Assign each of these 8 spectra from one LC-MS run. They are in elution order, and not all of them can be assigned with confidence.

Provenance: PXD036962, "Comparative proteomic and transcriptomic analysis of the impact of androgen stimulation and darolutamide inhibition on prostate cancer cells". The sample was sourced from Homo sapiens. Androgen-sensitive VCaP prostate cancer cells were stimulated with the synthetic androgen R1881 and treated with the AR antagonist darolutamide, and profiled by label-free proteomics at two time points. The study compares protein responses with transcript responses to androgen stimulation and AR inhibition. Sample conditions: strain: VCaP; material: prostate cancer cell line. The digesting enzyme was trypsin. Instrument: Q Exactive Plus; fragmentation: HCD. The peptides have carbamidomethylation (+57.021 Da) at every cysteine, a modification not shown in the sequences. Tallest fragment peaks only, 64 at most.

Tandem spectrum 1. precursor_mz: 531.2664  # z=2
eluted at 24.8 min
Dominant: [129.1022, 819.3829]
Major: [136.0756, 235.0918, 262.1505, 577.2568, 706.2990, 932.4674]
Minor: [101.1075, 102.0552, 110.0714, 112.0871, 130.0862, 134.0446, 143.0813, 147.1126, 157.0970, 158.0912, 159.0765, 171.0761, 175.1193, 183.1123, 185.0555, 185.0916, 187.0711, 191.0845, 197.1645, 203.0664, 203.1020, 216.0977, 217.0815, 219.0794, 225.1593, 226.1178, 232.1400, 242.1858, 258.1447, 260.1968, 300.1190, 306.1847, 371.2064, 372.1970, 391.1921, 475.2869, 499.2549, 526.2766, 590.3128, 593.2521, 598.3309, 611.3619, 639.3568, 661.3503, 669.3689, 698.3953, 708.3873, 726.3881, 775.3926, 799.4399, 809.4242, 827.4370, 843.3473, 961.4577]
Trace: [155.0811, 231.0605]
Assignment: TNRPGISTTD (confidence 90%)
Modified residues: none | Order taken from the database: T1-N2, P4-G5
Peak labels: 112.09 is imm(R-NH3) | 134.04 is y1 | 216.10 is b2 | 217.08 is y2-H2O | 235.09 is y2 | 372.20 is b3 | 526.28 is b5 | 611.36 is a6 | 639.36 is b6 | 698.40 is a7 | 726.39 is b7 | 799.44 is a8 | 809.42 is b8-H2O | 827.44 is b8

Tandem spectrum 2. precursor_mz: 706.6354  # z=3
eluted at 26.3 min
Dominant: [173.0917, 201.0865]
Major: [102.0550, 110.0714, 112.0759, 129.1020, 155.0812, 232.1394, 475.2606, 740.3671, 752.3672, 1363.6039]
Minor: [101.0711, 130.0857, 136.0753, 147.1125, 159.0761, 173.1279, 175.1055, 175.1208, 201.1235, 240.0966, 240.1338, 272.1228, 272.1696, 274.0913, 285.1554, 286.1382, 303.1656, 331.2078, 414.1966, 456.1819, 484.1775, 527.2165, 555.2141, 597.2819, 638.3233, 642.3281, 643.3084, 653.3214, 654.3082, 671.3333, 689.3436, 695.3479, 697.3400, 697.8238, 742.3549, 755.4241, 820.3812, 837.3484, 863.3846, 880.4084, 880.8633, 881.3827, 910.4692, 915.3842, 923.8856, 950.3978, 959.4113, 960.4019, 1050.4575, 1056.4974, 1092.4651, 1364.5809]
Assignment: unknown

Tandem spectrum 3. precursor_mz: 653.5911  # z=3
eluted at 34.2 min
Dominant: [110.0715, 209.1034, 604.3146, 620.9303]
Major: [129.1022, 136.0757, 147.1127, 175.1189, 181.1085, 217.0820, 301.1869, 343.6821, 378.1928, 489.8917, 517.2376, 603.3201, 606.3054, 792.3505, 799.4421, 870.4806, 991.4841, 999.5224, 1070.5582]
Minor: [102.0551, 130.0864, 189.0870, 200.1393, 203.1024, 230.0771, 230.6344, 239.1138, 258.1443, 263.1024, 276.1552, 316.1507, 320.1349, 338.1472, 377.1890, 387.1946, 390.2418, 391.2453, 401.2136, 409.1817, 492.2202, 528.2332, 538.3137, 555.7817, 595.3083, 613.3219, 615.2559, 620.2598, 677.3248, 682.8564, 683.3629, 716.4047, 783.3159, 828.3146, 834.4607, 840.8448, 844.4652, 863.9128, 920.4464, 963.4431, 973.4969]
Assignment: YDDYRDYDS[Phospho]PERER (confidence 80%) or other (confidence 20%)
Peak labels: 102.06 is imm(E) | 136.08 is imm(Y) | 175.12 is y1 | 230.63 is y3 2+ | 343.68 is y5 2+ | 378.19 is y6-H3PO4 2+ | 517.24 is y8-H3PO4 2+ | 620.93 is prec-H3PO4 3+ | 783.32 is y11 2+ | 828.31 is b6

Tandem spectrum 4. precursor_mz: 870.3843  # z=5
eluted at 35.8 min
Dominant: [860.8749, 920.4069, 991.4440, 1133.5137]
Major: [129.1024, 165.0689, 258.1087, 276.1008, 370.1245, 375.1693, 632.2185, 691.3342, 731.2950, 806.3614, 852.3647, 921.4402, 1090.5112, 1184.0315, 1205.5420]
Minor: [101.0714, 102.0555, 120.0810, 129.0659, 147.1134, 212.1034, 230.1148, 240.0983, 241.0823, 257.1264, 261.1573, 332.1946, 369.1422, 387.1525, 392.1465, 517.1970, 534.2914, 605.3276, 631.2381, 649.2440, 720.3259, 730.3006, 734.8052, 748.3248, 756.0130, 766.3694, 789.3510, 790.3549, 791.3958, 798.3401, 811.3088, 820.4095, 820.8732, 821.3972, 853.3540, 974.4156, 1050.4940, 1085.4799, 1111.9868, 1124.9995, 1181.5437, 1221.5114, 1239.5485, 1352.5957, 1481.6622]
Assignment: M[Oxidation]QVDQEEPHVEEQQQQTPAENKAESEEMETSQAGSKDK with an M+2 precursor (confidence 70%) or other (confidence 30%)
Peak labels: 101.07 is imm(Q) | 102.06 is imm(E) | 129.10 is y1-H2O | 147.11 is y1 | 212.10 is b2-CH4SO | 257.13 is int. QAG | 276.10 is b2 | 369.14 is int. QEE-H2O | 375.17 is b3 | 387.15 is int. QEE | 534.29 is y5 | 605.33 is y6 | 720.33 is y13 2+ | 756.01 is y21 3+ | 798.34 is b13 2+ | 820.41 is y8 | 853.35 is b14-H2O 2+ | 1050.49 is y10 | 1125.00 is b19 2+ | 1133.51 is y21 2+ | 1181.54 is y11 | 1184.03 is y22 2+ | 1239.55 is y23-NH3 2+

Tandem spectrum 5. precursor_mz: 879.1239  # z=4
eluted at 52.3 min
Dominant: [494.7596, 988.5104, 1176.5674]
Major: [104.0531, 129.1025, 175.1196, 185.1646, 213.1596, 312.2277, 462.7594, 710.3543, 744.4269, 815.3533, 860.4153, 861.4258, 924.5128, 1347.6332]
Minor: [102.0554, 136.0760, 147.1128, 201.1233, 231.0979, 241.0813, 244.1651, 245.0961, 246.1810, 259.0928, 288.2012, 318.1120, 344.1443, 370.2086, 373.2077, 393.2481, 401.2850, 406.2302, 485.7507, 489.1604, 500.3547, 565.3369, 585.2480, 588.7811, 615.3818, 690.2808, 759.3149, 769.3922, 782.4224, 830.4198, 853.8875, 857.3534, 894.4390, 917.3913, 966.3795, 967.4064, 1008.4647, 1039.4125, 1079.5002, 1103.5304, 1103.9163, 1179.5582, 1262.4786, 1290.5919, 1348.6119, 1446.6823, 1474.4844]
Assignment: EEADGNKMEEEEGAKGEDEEMADPM[Oxidation]EDVIIR with an M+2 precursor (confidence 90%)
Modified residues: oxidation on M25 | From protein: RRP12-like protein (RRP12, Q5JTH9) | Order taken from the database: A3-E11, E12-E17, D18-E19, M21-A22, P24-M25
Peak labels: 102.06 is a1 | 104.05 is imm(M) | 175.12 is y1 | 231.10 is a2 | 241.08 is b2-H2O | 259.09 is b2 | 288.20 is y2 | 318.11 is int. MAD | 344.14 is int. EDV | 401.29 is y3 | 462.76 is y8-CH4SO 2+ | 485.75 is y8-H2O 2+ | 494.76 is y8 2+ | 500.35 is y4 | 615.38 is y5 | 744.43 is y6 | 815.35 is b15-H2O 2+ | 857.35 is b8-H2O | 917.39 is b17 2+ | 924.51 is y8-CH4SO | 966.38 is b26 3+ | 988.51 is y8 | 1039.41 is b19 2+ | 1103.53 is y9 | 1103.92 is b20 2+ | 1262.48 is b11

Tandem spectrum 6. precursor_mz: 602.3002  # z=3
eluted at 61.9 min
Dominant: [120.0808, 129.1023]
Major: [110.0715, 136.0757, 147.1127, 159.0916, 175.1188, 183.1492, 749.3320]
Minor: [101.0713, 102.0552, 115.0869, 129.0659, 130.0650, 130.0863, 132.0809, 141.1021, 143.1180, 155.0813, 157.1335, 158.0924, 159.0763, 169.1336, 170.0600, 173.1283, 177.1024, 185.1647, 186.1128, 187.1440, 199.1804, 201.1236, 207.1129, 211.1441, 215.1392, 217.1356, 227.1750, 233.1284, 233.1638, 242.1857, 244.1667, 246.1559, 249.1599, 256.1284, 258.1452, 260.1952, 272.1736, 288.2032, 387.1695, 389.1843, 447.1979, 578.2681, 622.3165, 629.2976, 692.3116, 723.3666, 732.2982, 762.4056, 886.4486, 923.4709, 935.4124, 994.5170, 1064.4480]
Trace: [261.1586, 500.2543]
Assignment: LKPGTMIEWGNNW[Dioxidation]AR (confidence 90%)
Modified residues: dioxidation on W13 | From protein: Protein NipSnap homolog 1 (NIPSNAP1, Q9BPW8) | Order taken from the database: L1-K2, P3-T5, M6-I7, N12-W13
Peak labels: 102.06 is imm(E) | 158.09 is y1-NH3 | 159.09 is imm(W) | 175.12 is y1 | 242.19 is b2 | 246.16 is y2 | 249.16 is b5 2+ | 447.20 is y3-NH3 | 578.27 is y4 | 692.31 is y5 | 732.30 is y6-NH3 | 749.33 is y6 | 935.41 is y7 | 1064.45 is y8

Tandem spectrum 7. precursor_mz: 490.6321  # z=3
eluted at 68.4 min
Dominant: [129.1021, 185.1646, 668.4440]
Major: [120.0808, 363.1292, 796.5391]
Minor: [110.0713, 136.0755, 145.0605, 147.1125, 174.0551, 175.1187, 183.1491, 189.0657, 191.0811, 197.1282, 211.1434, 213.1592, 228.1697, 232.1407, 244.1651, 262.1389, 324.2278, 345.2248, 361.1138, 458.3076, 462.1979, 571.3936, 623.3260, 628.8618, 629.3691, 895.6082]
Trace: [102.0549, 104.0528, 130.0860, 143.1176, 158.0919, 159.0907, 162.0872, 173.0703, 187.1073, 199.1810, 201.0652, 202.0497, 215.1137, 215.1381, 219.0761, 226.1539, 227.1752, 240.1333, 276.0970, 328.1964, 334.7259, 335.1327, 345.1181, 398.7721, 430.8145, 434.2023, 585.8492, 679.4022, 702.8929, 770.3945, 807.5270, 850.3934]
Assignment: LVSGW[Dioxidation]VKPIIIGR (confidence 85%) or other (confidence 15%)
Modified residues: dioxidation on W5 | From protein: Isocitrate dehydrogenase [NADP] cytoplasmic (IDH1, O75874) | Order taken from the database: L1-V2, G4-W5
Peak labels: 145.06 is int. SG | 158.09 is y1-NH3 | 159.09 is imm(W) | 175.12 is y1 | 183.15 is int. PI-CO | 185.16 is a2 | 187.11 is int. VS | 199.18 is int. II-CO | 211.14 is int. PI | 213.16 is b2 | 215.11 is y2-NH3 | 226.15 is int. KP | 227.18 is int. II | 228.17 is int. VK | 232.14 is y2 | 276.10 is int. GW[Dioxidation] | 324.23 is int. PII | 328.20 is y3-NH3 | 334.73 is y6 2+ | 345.12 is int. SGW[Dioxidation]-H2O | 345.22 is y3 | 363.13 is int. SGW[Dioxidation] | 398.77 is y7 2+ | 458.31 is y4 | 462.20 is int. VSGW[Dioxidation] | 571.39 is y5 | 585.85 is y10 2+ | 629.37 is y11 2+ | 668.44 is y6 | 796.54 is y7 | 895.61 is y8

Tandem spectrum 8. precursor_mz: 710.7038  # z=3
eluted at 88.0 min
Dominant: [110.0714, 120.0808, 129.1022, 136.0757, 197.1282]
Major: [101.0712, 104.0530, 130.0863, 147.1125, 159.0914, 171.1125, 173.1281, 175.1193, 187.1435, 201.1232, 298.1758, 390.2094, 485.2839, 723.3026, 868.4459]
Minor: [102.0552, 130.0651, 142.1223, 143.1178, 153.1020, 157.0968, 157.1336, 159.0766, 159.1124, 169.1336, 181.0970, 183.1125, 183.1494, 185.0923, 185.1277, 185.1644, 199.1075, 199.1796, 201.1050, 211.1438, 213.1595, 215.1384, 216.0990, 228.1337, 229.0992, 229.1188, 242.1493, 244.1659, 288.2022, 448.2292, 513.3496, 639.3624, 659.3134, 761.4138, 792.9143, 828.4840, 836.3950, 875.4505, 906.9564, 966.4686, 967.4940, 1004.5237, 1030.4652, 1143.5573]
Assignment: LTTPMLQSLLGHLAM[Oxidation]DSQR with an M+2 precursor (confidence 99%)
Modified residues: oxidation on M15 | From protein: Telomere length regulation protein TEL2 homolog (TELO2, Q9Y4R8) | Order taken from the database: L1-T2, P4-M5, L6-L9, G11-H12, A14-D16, S17-Q18
Peak labels: 101.07 is imm(Q) | 104.05 is imm(M) | 110.07 is imm(H) | 175.12 is y1 | 187.14 is a2 | 197.13 is b2-H2O | 215.14 is b2 | 298.18 is b3-H2O | 390.21 is y3 | 639.36 is b6-H2O | 659.31 is y6-CH4SO | 723.30 is y6 | 792.91 is y14 2+ | 836.40 is y7 | 906.96 is y16 2+ | 966.47 is y9-CH4SO | 1030.47 is y9 | 1143.56 is y10